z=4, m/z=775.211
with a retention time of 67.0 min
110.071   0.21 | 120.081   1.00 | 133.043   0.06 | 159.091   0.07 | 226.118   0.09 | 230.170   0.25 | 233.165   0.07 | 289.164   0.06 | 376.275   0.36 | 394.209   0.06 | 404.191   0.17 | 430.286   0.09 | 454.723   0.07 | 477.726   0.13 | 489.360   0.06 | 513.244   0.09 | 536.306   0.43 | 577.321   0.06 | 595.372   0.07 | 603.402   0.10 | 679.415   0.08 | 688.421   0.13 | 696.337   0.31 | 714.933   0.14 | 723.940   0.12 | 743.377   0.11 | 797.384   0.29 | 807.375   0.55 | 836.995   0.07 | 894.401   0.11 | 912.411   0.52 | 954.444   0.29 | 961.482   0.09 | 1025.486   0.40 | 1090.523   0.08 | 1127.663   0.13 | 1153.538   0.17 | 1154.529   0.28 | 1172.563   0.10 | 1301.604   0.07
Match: (+229.16)-IK(+229.16)APSFSVSAPQVSIPDVNVNLK(+229.16)
Reliability: 90%
Modifications: a TMT 6/10/11-plex tag on the N-terminus, a TMT 6/10/11-plex tag on K2 and a TMT 6/10/11-plex tag on K23; Theoretical neutral mass: 3096.8156 Da; Intensity explained: 32%; Measured neutral mass: 3096.815 Da
Ion assignments: imm F = 120.081 | y1 = 376.275 | tag ion = 230.170 | b10-H2O²⁺ = 714.933 | y8 = 1127.663 | b9²⁺ = 688.421 | b10²⁺ = 723.940 | y3 = 603.402 | b9-H2O²⁺ = 679.415 | b7²⁺ = 595.372 | y2 = 489.360
Likely co-fragmented peptide: (+229.16)-TVM(+15.99)DDFAQFLDTC(+57.02)C(+57.02)K(+229.16) (3+, m/z 775.70): b2 = 430.286 | y2 = 536.306 | b3 = 577.321 | y3 = 696.337 | y4 = 797.384 | b5 = 807.375 | y5 = 912.411 | b6 = 954.444 | b7 = 1025.486 | b8 = 1153.538 | y7 = 1172.563

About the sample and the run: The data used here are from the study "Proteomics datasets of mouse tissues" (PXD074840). The analysed material came from Mus musculus. Recorded for this sample: strain: C57BL/6N; sex: male and female mixed in TMT set. The peptides come from proteins digested with trypsin. Acquired on Orbitrap Exploris 240 with HCD.